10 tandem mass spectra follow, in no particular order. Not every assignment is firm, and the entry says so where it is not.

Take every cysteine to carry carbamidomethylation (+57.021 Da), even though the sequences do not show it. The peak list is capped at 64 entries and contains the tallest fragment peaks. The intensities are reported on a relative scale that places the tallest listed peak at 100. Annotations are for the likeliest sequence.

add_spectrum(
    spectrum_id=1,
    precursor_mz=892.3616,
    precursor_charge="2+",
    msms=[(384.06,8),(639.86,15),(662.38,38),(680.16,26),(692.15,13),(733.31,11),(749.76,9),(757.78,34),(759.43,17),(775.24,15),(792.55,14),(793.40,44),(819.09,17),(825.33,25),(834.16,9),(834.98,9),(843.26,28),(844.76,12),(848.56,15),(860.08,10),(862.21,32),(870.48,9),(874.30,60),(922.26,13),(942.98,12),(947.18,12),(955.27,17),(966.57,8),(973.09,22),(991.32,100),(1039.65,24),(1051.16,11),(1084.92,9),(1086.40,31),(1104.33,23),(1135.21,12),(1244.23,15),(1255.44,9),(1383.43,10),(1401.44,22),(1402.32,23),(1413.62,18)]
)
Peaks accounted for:
662.38 → b7-H2O
793.40 → b8
843.26 → precursor-H3PO4++
862.21 → y7
991.32 → y8
1104.33 → y9
1383.43 → y12-H2O
1401.44 → y12
1402.32 → y12 iso1
Top candidate: [Gln->pyro-Glu]-QGTLPTVIEEDDSSET[Phospho]
Confidence: 0.50
Other possibilities: [Gln->pyro-Glu]-QGTLPTVIEEDDS[Phospho]SET [0.20]; [Gln->pyro-Glu]-QGTLPTVIEEDDSS[Phospho]ET [0.20]

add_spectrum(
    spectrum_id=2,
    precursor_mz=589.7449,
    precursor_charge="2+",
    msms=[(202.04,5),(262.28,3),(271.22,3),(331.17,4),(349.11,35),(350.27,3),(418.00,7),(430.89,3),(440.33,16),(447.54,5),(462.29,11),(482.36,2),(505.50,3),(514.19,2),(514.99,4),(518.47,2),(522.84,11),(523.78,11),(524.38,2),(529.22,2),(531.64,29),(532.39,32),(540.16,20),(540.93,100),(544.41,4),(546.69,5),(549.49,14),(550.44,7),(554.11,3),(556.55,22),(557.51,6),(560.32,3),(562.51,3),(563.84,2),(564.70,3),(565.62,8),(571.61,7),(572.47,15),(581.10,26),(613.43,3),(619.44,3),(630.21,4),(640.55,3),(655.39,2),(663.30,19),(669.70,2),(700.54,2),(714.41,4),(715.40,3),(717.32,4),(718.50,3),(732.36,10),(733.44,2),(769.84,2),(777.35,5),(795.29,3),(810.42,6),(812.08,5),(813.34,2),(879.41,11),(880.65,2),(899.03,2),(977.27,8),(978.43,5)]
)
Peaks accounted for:
202.04 → b2
262.28 → y2
271.22 → b3-H3PO4
331.17 → y3-H2O
349.11 → y3
350.27 → y3 iso1
440.33 → y8-H3PO4++
462.29 → y4
532.39 → b5-H3PO4 or y5-NH3
540.93 → precursor-H3PO4++
630.21 → b5
663.30 → y6
717.32 → b6
732.36 → b7-H3PO4
733.44 → b7-H3PO4 iso1
810.42 → y7
813.34 → b7-NH3
879.41 → y8-H3PO4
Top candidate: SNS[Phospho]FNSLSSR
Confidence: 0.99
Other possibilities: nothing close

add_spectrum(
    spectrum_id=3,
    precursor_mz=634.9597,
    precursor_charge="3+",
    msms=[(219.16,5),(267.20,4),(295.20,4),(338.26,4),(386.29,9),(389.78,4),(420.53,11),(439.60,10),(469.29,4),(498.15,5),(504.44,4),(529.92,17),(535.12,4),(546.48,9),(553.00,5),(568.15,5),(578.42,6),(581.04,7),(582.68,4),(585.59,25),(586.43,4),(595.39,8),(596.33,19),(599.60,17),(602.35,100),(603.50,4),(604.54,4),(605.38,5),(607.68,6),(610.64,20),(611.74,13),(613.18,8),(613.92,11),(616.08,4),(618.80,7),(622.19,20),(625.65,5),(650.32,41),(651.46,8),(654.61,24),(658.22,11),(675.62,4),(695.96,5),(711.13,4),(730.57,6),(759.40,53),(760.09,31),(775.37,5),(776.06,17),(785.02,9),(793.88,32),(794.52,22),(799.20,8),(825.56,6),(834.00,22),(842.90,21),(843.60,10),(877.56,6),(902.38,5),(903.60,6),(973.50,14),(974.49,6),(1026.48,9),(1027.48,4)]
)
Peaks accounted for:
219.16 → b2
386.29 → b3
439.60 → y8++
546.48 → y10++
596.33 → b5
602.35 → precursor-H3PO4+++
650.32 → y6
651.46 → y6 iso1
654.61 → y12++
711.13 → y13++
759.40 → y14++
793.88 → y15-H3PO4++
834.00 → y15-H2O++
842.90 → y15++
877.56 → y8
1026.48 → b9
Top candidate: AM[Oxidation]S[Phospho]PISEVDVKPGFSSR
Confidence: 0.99
Other possibilities: nothing close

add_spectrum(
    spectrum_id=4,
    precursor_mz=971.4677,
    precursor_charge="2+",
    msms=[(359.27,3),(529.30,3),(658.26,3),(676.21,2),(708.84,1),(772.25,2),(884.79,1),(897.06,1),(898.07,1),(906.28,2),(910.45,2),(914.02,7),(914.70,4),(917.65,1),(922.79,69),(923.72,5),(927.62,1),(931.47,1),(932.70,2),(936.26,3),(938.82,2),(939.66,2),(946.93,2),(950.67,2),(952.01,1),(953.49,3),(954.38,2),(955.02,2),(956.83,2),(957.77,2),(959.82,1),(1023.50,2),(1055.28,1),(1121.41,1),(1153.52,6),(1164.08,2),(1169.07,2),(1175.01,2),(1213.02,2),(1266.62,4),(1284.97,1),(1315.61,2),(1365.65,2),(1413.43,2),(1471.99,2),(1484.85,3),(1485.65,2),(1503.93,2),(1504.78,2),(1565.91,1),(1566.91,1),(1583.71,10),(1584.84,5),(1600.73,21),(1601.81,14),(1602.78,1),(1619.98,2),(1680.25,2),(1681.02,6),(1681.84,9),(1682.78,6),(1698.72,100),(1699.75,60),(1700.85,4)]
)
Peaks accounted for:
359.27 → y3
529.30 → y5
914.70 → y16++
922.79 → precursor-H3PO4++
1153.52 → y10
1315.61 → b12-H3PO4
1484.85 → b13
1583.71 → b14
1584.84 → b14 iso1
1600.73 → b15-H3PO4
1601.81 → b15-H3PO4 iso1
1681.84 → b15-NH3
1682.78 → b15-NH3 iso1
1698.72 → b15
1699.75 → b15 iso1
Top candidate: NLYGEVIGT[Phospho]RTEAVDPK
Confidence: 0.55
Other possibilities: NLYGEVIGTRT[Phospho]EAVDPK [0.40]

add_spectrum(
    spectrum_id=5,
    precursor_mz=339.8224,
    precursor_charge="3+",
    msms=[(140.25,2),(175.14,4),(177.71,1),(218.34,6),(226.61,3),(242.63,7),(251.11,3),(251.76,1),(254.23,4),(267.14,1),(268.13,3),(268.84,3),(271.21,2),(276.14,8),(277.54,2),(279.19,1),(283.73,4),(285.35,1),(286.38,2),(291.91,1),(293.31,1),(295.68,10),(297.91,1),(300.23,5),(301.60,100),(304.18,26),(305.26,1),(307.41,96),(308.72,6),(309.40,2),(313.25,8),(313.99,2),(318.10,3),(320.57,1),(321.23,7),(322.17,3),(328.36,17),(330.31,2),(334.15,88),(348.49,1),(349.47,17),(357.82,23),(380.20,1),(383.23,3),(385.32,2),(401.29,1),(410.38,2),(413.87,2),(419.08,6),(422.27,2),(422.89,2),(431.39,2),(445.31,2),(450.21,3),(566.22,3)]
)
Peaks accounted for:
175.14 → y1
251.11 → b4-H3PO4++
283.73 → y4++
300.23 → b4++
304.18 → y2
307.41 → precursor-H3PO4+++
308.72 → b5-H3PO4++
334.15 → precursor-H2O+++
357.82 → b5++
419.08 → y3
422.27 → b6++
566.22 → y4
Top candidate: KRS[Phospho]FDER
Confidence: 0.99
Other possibilities: nothing close

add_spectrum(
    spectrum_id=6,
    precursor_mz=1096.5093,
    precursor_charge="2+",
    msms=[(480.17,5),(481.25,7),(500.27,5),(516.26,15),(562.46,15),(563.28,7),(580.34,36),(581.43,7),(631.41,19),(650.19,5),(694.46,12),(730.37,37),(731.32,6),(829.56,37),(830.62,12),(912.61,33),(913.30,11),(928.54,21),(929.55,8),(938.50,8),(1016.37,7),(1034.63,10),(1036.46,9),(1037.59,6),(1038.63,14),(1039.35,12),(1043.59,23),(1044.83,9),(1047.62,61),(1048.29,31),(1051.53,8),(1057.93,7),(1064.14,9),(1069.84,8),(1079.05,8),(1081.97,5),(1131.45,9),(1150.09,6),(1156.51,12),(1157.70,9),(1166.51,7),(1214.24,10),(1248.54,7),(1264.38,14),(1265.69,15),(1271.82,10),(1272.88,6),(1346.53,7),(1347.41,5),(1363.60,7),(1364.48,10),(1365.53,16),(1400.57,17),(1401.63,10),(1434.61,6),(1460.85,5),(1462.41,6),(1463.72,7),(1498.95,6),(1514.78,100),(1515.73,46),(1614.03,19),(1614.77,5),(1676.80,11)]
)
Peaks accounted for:
481.25 → b6-H3PO4
516.26 → y5
580.34 → b7-H3PO4
581.43 → b7-H3PO4 iso1
631.41 → y6
650.19 → a7
694.46 → b8-H3PO4
730.37 → y7
731.32 → y7 iso1
829.56 → y8
830.62 → y8 iso1
912.61 → y17++
928.54 → y9
929.55 → y9 iso1
938.50 → b10-H3PO4
1036.46 → b10
1037.59 → b10 iso1
1043.59 → y10
1047.62 → precursor-H3PO4++
1051.53 → b11-H3PO4
1131.45 → b11-H2O
1156.51 → y11
1157.70 → y11 iso1
1166.51 → b12-H3PO4
1264.38 → b12
1265.69 → b13-H3PO4
1271.82 → y12
1272.88 → y12 iso1
1346.53 → b13-NH3
1347.41 → b13-NH3 iso1
1363.60 → b13
1400.57 → y13
1401.63 → y13 iso1
1434.61 → a14
1463.72 → b15-H3PO4
1514.78 → y14
1515.73 → y14 iso1
1614.03 → y15
1676.80 → b16
Top candidate: SGGS[Phospho]PLVNEDLDVVVDQSGPK
Confidence: 0.70
Other possibilities: S[Phospho]GGSPLVNEDLDVVVDQSGPK [0.25]

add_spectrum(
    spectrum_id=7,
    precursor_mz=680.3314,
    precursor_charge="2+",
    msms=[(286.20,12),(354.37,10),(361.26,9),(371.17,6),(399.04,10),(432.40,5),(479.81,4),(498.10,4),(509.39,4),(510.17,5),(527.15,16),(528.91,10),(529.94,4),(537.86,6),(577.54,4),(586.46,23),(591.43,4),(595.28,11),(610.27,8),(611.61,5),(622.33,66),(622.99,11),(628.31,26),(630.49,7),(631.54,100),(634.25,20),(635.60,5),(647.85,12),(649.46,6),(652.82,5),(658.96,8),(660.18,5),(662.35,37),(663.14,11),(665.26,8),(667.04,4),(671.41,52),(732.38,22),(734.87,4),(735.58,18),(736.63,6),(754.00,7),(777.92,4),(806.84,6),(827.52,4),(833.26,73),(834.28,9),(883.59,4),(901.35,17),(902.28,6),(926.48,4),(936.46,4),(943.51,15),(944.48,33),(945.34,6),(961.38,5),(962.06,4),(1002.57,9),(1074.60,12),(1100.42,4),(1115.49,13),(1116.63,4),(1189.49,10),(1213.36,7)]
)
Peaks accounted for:
286.20 → b3
361.26 → y3
371.17 → a4
399.04 → b4
432.40 → y8-H3PO4++
509.39 → b5-H2O
510.17 → b5-NH3
527.15 → b5
528.91 → y9-H2O++
537.86 → y9++
586.46 → y10-H2O++
595.28 → y10++
610.27 → b6-H2O
628.31 → b6
631.54 → precursor-H3PO4++
634.25 → y6-H3PO4
671.41 → precursor-H2O++
732.38 → y6
833.26 → y7
901.35 → b9-H3PO4
902.28 → b9-H3PO4 iso1
961.38 → y8
1002.57 → b10-H3PO4
1074.60 → y9
1100.42 → b10
1115.49 → b11-H3PO4
1116.63 → b11-H3PO4 iso1
1189.49 → y10
1213.36 → b11
Top candidate: GLDLQTGS[Phospho]FTLK
Confidence: 0.95
Other possibilities: nothing close

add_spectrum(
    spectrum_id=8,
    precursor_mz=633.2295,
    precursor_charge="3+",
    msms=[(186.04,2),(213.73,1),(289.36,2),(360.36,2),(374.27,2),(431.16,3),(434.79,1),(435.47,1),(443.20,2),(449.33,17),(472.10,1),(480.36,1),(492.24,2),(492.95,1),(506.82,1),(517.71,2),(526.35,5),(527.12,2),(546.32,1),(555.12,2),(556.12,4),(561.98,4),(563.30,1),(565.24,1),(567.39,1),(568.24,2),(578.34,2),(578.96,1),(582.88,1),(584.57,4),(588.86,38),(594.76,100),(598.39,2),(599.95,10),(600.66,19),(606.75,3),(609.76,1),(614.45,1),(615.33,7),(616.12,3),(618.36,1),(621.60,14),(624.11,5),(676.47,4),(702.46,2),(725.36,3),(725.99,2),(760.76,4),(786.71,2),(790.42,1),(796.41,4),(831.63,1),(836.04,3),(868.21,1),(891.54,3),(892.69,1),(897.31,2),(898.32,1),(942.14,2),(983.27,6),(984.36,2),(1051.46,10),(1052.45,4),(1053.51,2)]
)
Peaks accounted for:
289.36 → y3
360.36 → y4
431.16 → y5
449.33 → y9++
492.24 → b8-H2O++
600.66 → precursor-H3PO4+++
615.33 → y7-H3PO4
725.36 → b12-H2O++
760.76 → b13-H2O++
796.41 → b14-H2O++
836.04 → y16-H3PO4++
897.31 → y9
898.32 → y9 iso1
983.27 → b8-H2O
984.36 → b8-H2O iso1
Top candidate: ES[Phospho]SDHHLDPSS[Phospho]DAAGGR
Confidence: 0.25
Other possibilities: ESS[Phospho]DHHLDPSS[Phospho]DAAGGR [0.25]; ES[Phospho]SDHHLDPS[Phospho]SDAAGGR [0.20]; ESS[Phospho]DHHLDPS[Phospho]SDAAGGR [0.20]

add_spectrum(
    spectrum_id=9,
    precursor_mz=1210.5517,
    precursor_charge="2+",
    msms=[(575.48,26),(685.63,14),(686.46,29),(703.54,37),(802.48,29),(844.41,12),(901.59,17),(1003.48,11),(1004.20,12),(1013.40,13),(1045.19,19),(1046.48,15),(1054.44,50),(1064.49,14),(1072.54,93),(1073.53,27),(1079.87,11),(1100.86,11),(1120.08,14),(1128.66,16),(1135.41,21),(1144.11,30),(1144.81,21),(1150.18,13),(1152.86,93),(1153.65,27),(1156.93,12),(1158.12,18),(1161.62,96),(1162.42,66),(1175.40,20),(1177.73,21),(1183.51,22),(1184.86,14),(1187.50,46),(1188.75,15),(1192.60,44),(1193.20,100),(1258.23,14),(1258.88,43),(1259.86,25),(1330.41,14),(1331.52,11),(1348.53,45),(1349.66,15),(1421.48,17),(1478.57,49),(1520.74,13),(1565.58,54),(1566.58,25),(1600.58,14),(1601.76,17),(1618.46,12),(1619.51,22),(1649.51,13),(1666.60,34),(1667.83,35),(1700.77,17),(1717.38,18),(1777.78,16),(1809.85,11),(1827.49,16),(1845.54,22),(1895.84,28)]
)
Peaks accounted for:
575.48 → y5
703.54 → y6
802.48 → y7
844.41 → b8-H3PO4
901.59 → y8
1003.48 → y19-H3PO4++
1064.49 → b10-H3PO4
1072.54 → y10
1073.53 → y10 iso1
1135.41 → b11-H3PO4
1161.62 → precursor-H3PO4++
1187.50 → y11
1258.88 → y12
1259.86 → y12 iso1
1330.41 → b12-H2O
1331.52 → b12-H2O iso1
1348.53 → b12
1349.66 → b12 iso1
1421.48 → b14-H3PO4 or y13
1478.57 → y14
1520.74 → b15-H3PO4
1565.58 → y15
1566.58 → y15 iso1
1600.58 → b15-H2O
1618.46 → b15
1666.60 → y16
1700.77 → b16-NH3
1777.78 → y17-NH3
Top candidate: SQTQT[Phospho]QTSGYADGNVVQTIDVK
Confidence: 0.45
Other possibilities: SQT[Phospho]QTQTSGYADGNVVQTIDVK [0.30]; S[Phospho]QTQTQTSGYADGNVVQTIDVK [0.20]

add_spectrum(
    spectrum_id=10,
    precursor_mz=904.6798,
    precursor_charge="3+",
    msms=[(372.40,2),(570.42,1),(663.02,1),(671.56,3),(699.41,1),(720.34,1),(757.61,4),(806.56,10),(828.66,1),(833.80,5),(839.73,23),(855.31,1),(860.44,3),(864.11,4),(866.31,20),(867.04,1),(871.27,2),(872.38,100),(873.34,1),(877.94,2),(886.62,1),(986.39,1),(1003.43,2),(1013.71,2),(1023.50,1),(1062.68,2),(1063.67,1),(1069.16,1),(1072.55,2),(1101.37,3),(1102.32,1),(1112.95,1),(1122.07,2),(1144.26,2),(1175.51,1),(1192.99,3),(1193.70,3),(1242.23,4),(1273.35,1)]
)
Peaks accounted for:
372.40 → y3
671.56 → y12-H3PO4++
757.61 → y14-H3PO4++
806.56 → y14++
833.80 → b14-H2O++
864.11 → y15++
871.27 → b7
872.38 → precursor-H3PO4+++
1003.43 → b9-H3PO4
1013.71 → y18-H3PO4++
1072.55 → b19-H3PO4++
1101.37 → b9
1102.32 → b9 iso1
1122.07 → b20-H3PO4++
1175.51 → b11-H3PO4
1192.99 → y21-H3PO4++
1242.23 → y21++
Top candidate: TKTEES[Phospho]DDDGDDS[Phospho]EAEEEVVKPK
Confidence: 0.60
Other possibilities: TKT[Phospho]EESDDDGDDS[Phospho]EAEEEVVKPK [0.35]

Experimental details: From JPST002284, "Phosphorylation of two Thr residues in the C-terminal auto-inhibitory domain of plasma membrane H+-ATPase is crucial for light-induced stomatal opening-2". Material from Arabidopsis thaliana was analysed. Protease: trypsin. Spectrometer: LTQ Orbitrap. Expect fragment mass errors of up to 0.5 m/z.